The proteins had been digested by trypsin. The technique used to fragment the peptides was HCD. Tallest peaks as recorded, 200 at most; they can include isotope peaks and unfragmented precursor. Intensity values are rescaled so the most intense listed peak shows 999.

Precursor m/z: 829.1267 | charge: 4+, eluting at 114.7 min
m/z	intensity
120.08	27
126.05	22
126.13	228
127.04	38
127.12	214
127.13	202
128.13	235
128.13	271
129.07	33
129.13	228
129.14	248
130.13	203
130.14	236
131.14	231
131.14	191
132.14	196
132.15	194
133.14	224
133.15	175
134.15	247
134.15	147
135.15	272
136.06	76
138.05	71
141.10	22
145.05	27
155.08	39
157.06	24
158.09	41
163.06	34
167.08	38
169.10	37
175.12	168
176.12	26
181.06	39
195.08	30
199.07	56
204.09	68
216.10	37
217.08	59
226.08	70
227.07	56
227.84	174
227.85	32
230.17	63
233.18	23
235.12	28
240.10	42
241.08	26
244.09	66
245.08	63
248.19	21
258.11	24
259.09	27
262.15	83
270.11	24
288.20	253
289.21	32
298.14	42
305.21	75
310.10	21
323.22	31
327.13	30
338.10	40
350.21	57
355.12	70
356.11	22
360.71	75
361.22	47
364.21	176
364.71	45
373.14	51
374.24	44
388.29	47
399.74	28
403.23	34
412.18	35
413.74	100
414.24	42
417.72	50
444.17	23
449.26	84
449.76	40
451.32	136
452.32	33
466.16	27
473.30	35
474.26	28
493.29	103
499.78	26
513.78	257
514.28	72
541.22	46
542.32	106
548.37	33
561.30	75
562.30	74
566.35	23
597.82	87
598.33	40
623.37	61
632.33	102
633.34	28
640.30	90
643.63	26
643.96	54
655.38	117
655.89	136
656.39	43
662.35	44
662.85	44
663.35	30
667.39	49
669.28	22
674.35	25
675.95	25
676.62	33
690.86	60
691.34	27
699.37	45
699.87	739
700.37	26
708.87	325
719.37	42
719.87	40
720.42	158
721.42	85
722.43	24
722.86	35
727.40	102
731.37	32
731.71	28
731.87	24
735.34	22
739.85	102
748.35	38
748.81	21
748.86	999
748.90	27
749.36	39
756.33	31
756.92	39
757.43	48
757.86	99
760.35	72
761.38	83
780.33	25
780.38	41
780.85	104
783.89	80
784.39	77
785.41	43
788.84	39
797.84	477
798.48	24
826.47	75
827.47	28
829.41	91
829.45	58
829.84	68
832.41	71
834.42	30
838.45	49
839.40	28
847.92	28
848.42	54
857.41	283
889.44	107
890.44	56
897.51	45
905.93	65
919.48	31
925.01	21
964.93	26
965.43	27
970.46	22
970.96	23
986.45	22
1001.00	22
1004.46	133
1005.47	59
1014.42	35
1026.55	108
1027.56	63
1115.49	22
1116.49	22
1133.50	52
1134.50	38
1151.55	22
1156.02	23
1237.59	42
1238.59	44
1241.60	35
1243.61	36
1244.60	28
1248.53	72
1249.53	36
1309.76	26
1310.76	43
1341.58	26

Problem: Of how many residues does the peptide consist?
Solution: 28 residues long.

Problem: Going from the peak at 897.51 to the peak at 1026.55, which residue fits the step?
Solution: The match is glutamate (E): gap 129.04, residue mass 129.04.

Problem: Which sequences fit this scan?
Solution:
1. [TMTpro]-STPHVAEPAENEQDEQDENGAEASADLR (0.99)

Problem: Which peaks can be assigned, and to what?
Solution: tag reporter (126.13), tag reporter (127.12), tag reporter (127.13), tag reporter (128.13), tag reporter (128.13), tag reporter (129.13), tag reporter (129.14), tag reporter (130.13), tag reporter (130.14), tag reporter (131.14), tag reporter (131.14), tag reporter (132.14), tag reporter (132.15), tag reporter (133.14), tag reporter (133.15), tag reporter (134.15), tag reporter (134.15), tag reporter (135.15), y1-NH3 (158.09), y1 (175.12), y1 isotope (176.12), internal-GAE-H2O (240.10), internal-GAE (258.11), y2 (288.20), y2 isotope (289.21), internal-AEP (298.14), whole tag (305.21), internal-ENE-H2O (355.12), b4++ (364.21), b4++ isotope (364.71), internal-ENE (373.14), y3 (403.23), internal-PAEN (412.18), b5++ (413.74), b5++ isotope (414.24), internal-AENE (444.17), b6++ (449.26), b6++ isotope (449.76), y4 (474.26), b2 (493.29), b7++ (513.78), b7++ isotope (514.28), internal-PAENE (541.22), y5 (561.30), b9++ (597.82), b9++ isotope (598.33), y6 (632.33), y6 isotope (633.34), b10++ (662.35), b10++ isotope (662.85), b10++ 2nd isotope (663.35), internal-PAENEQ (669.28), b11++ (719.37), b11++ isotope (719.87), b4 (727.40), y7 (761.38), b12++ (783.89), b12++ isotope (784.39), a5 (798.48), b5 (826.47), b5 isotope (827.47), y8 (832.41), b13-NH3++ (839.40), b13++ (847.92), b13++ isotope (848.42), y9 (889.44), y9 isotope (890.44), b6 (897.51), y10-NH3 (986.45), b7 (1026.55), b7 isotope (1027.56), y11-NH3 (1115.49), y11-NH3 isotope (1116.49), b18++ (1156.02), b22++ (1341.58)

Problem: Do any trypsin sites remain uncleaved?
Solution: None present.

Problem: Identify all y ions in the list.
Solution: y1, y2, y3, y4, y5, y6, y7, y8 and y9.